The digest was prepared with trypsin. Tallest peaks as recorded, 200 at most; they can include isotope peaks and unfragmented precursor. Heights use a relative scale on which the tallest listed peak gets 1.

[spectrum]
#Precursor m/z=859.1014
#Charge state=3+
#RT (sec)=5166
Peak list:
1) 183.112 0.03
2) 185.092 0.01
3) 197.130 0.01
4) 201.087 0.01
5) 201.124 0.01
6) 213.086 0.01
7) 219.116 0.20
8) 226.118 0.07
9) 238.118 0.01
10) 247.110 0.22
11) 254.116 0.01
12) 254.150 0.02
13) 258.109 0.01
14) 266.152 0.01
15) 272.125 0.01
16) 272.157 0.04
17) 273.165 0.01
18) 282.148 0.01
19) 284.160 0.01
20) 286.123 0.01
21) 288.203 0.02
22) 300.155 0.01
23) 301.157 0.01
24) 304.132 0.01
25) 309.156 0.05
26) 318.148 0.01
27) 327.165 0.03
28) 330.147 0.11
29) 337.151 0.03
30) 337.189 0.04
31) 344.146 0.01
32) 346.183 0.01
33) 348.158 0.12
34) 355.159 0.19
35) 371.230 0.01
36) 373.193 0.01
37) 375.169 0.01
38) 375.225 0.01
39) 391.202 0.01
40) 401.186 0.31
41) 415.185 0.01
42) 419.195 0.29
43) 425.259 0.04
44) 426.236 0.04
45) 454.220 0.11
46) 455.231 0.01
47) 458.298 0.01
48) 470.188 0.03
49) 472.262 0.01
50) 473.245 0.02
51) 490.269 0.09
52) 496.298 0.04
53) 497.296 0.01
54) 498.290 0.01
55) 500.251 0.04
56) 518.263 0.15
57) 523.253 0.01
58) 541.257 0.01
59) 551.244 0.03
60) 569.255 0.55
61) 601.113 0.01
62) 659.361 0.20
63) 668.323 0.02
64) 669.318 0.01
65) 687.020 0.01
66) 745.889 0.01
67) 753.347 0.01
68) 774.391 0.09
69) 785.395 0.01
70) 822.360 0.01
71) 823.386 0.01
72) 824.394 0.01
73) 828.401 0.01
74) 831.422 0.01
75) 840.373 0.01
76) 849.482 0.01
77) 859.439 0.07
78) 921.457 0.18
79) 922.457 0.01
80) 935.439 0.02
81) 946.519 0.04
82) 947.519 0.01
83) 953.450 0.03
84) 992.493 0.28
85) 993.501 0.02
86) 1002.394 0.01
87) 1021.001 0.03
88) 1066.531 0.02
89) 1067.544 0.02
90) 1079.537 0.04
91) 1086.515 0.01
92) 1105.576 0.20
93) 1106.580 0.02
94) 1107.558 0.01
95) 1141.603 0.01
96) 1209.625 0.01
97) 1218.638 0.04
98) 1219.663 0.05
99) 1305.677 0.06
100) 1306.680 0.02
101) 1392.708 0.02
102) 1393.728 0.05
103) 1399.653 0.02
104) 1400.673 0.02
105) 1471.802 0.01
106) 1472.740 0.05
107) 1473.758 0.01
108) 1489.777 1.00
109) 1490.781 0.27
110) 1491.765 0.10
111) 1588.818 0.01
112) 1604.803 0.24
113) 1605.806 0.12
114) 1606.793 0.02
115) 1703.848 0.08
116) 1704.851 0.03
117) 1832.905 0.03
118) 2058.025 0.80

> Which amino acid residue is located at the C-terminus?
R (arginine).

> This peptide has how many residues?
Residues: 24.

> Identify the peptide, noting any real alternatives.
M[+15.9949]VTAVPGAEVDPSSLLAFDYAHLR
Posterior probability: 99%

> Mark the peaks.
y2 = 288.203; y3 = 425.259; y4 = 496.298; y5 = 659.361; y6 = 774.391; y7 = 921.457; y8 = 992.493; y9 = 1105.576; y13 = 1489.777; y14 = 1604.803; y16 = 1832.905; y19 = 2058.025; b2 = 247.110; b3 = 348.158; b4 = 419.195; b5 = 518.263; b11 = 1086.515; y13-NH3 = 1472.740; y19-NH3²⁺ = 1021.001; b2-CH4SO = 183.112; b3-CH4SO = 284.160; b3-H2O = 330.147; b4-H2O = 401.186; b5-H2O = 500.251; a2 = 219.116; a4 = 391.202; a5 = 490.269; internal-PS = 185.092; internal-VP = 197.130; internal-AE = 201.087; internal-VT = 201.124; internal-DP = 213.086; internal-PGA = 226.118; internal-VPG = 254.150; internal-GAE = 258.109; internal-PSS = 272.125; internal-AEV = 300.155; internal-EVD = 344.146; internal-PGAE = 355.159; internal-VTAV = 371.230; internal-AEVD = 415.185; internal-PSSLL = 498.290; internal-PGAEVD = 569.255; internal-AEV M+1 = 301.157; y4 M+1 = 497.296; y7 M+1 = 922.457; y8 M+1 = 993.501; y9 M+1 = 1106.580; y13 M+1 = 1490.781; y14 M+1 = 1605.806

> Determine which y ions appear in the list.
y2, y3, y4, y5, y6, y7, y8, y9, y13, y14, y16 and y19.

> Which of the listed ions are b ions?
b2, b3, b4, b5 and b11.